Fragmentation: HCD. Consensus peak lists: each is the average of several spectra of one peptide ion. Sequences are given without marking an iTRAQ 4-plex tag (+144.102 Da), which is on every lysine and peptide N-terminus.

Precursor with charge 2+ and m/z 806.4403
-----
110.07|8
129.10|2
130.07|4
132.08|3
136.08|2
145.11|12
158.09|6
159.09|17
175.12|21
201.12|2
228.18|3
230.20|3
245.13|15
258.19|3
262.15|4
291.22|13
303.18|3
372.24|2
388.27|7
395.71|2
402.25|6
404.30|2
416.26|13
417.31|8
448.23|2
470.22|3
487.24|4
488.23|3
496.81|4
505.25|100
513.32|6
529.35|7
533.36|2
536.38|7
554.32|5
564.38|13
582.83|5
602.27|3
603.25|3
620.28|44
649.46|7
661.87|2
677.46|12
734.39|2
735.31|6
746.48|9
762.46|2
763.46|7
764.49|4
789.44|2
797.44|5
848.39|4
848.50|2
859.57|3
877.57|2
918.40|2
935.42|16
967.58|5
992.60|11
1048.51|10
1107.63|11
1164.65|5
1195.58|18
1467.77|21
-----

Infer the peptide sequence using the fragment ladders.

For the precursor at m/z 806.4403 in charge state 2+, the neutral mass is 1610.866 Da.

Series: y; read from: C-terminus; start: water plus a proton (19.018):
y1 175.12: +156.10 = R
y2 262.15: +87.03 = S
y3 448.23: +186.08 = W
y4 505.25: +57.02 = G
y5 620.28: +115.03 = D
y6 735.31: +115.03 = D
y7 848.39: +113.08 = L/I
y8 935.42: +87.03 = S
y9 1048.51: +113.09 = L/I
y10 1195.58: +147.07 = F
From the end of the y ladder to the whole peptide (MH+): 416.29 = K(+144.10) with the terminal +144.10

b series | from N-terminus | start H+ (1.007):
b1 417.31: +416.30 = K(+144.10) with the terminal +144.10
b2 564.38: +147.07 = F
b3 677.46: +113.08 = L/I
b4 764.49: +87.03 = S
b5 877.57: +113.08 = L/I
b6 992.60: +115.03 = D
b7 1107.63: +115.03 = D
b8 1164.65: +57.02 = G
The last b ion falls 429.21 short of MH+ minus water, which corresponds to residues not identified by this step

It matches KFISLDDGWSR, which is 1610.866 Da by calculation. Telling L from I takes more than these masses.

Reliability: 99%
Labelled peaks: intact tag at 145.11; y1-NH3 at 158.09; imm W at 159.09; y1 at 175.12; int. IS at 201.12; y2-NH3 at 245.13; y2 at 262.15; b1 at 417.31; y3 at 448.23; y4-H2O at 487.24; y4-NH3 at 488.23; b6++ at 496.81; y4 at 505.25; a2 at 536.38; b7++ at 554.32; b2 at 564.38; b8++ at 582.83; y5-H2O at 602.27; y5-NH3 at 603.25; y5 at 620.28; a3 at 649.46; b3 at 677.46; y6 at 735.31; b4-H2O at 746.48; b4 at 764.49; precursor-H2O++ at 797.44; y7 at 848.39; b5-H2O at 859.57; b5 at 877.57; y8-NH3 at 918.40; y8 at 935.42; b6 at 992.60; y9 at 1048.51; b7 at 1107.63; b8 at 1164.65; y10 at 1195.58